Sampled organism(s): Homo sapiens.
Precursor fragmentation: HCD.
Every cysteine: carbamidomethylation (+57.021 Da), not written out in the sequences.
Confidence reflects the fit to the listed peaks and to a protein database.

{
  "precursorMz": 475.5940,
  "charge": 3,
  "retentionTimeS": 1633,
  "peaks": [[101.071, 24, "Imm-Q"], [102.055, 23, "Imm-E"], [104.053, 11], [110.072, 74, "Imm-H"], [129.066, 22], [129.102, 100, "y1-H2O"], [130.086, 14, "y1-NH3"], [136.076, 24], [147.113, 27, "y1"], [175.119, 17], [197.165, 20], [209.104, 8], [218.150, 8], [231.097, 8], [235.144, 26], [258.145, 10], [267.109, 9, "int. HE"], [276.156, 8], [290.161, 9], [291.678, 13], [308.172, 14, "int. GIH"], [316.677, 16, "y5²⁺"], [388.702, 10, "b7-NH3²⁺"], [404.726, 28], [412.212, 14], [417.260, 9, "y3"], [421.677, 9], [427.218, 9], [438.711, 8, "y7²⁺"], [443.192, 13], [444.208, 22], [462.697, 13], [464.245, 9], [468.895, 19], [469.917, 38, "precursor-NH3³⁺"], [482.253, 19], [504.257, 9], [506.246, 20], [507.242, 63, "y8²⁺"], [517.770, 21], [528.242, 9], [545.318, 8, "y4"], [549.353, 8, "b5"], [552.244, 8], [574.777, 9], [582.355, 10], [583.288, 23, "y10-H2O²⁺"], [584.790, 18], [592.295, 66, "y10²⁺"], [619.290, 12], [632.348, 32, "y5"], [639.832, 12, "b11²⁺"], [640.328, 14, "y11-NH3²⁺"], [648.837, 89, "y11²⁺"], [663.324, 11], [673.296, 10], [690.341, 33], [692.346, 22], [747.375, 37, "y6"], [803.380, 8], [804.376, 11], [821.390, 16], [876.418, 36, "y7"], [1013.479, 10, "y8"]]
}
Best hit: KLGIHEDSQNRK - 99%
Modifications: none
Formula: C59H101N21O20
Calculated monoisotopic mass: 1423.7532 Da
Precursor error: +4.9 ppm
Bonds covered: 9 of 11
Protein match: Heat shock protein HSP 90-alpha (HSP90AA1, P07900)
Position in protein: 446-457
Taxon: Homo sapiens
Neutral mass: 1423.760 Da
Order taken from the database: G3-I4, N10-R11